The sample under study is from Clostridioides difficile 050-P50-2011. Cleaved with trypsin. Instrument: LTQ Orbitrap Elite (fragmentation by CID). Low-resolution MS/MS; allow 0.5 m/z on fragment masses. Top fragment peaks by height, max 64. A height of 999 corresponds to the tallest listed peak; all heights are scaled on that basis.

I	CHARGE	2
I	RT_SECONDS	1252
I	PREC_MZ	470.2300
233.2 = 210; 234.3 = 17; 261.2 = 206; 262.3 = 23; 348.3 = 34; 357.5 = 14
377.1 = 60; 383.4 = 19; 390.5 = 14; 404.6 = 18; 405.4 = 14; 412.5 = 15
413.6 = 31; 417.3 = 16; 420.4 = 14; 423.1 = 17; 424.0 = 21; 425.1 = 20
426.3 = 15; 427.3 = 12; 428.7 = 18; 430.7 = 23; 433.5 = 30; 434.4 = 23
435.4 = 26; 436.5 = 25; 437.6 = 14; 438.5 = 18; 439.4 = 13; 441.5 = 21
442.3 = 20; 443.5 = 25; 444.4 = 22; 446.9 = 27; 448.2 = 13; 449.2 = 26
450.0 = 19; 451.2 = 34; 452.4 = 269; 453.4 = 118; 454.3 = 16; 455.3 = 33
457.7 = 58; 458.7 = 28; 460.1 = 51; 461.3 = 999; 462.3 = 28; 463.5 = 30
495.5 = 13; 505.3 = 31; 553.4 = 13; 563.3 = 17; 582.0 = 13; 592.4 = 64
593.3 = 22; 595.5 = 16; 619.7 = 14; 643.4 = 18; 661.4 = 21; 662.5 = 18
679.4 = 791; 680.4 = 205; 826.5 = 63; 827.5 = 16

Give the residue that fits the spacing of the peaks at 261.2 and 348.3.
Between the peaks lies a gap of 87.1, matching serine (S), for which the residue mass is 87.0.

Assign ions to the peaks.
233.2 (a2+) | 261.2 (b2+) | 348.3 (b3+) | 377.1 (y3+) | 435.4 (b4+) | 461.3 (parent-H2O++) | 505.3 (y4+) | 592.4 (y5+) | 593.3 (y5+ isotope) | 661.4 (y6-H2O+) | 679.4 (y6+) | 680.4 (y6+ isotope) | 826.5 (y7+) | 827.5 (y7+ isotope)

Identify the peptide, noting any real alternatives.
IFSSQSDR - firm, 98%

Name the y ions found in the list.
y3, y4, y5, y6 and y7.

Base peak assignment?
The peak at m/z 461.3 is the ion parent-H2O++, which here means the whole peptide after loss of water.

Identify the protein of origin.
Tellurium resistance protein (SAMEA1402366_00076, A0AB74QY65), residues 10 to 17 (shared; other genes: 4).

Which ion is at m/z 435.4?
The peak at m/z 435.4 is b4+: the first 4 residues (IFSS), charge 1+.